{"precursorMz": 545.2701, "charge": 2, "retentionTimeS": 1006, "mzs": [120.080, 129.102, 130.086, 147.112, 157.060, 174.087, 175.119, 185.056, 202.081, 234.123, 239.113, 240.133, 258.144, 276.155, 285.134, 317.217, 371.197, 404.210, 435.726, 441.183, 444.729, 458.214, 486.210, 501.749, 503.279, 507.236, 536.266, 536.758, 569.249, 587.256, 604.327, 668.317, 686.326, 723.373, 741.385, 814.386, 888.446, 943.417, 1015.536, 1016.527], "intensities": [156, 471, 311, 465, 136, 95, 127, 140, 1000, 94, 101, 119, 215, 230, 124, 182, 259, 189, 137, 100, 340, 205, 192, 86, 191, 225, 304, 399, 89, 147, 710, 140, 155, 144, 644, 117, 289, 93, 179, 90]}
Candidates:
1. SNFHTVQEK - 0.99
Mass error: +0.5 ppm
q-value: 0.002
Source protein: COP9/Signalosome and eIF3 complex-shared subunit 1 (cif-1, Q94261)
Location: 122-130
Protein's organism: Caenorhabditis elegans
Neutral mass: 1088.526 Da
Cleavage: one end was not made by the enzyme
Labelled peaks: imm F at 120.080 | y1-18 at 129.102 | y1-17 at 130.086 | y1 at 147.112 | a2 at 174.087 | b2-17 at 185.056 | b2 at 202.081 | internal-HT at 239.113 | y2-18 at 258.144 | y2 at 276.155 | internal-FH at 285.134 | y6^2 at 371.197 | y3 at 404.210 | y7-18^2 at 435.726 | y7^2 at 444.729 | a4 at 458.214 | b4 at 486.210 | y8^2 at 501.749 | y4 at 503.279 | parent-18^2 at 536.266 | parent-17^2 at 536.758 | b5-18 at 569.249 | b5 at 587.256 | y5 at 604.327 | b6-18 at 668.317 | b6 at 686.326 | y6-18 at 723.373 | y6 at 741.385 | b7 at 814.386 | y7 at 888.446 | b8 at 943.417

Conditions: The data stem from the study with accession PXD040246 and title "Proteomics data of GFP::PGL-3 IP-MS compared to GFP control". The sample was sourced from Caenorhabditis elegans. Recorded for this sample: material: embryos; treatment: heat stress (26 °C); extract: GFP-Trap immunoprecipitation. Protease: trypsin. Fragmentation: HCD; instrument: Orbitrap Exploris 480.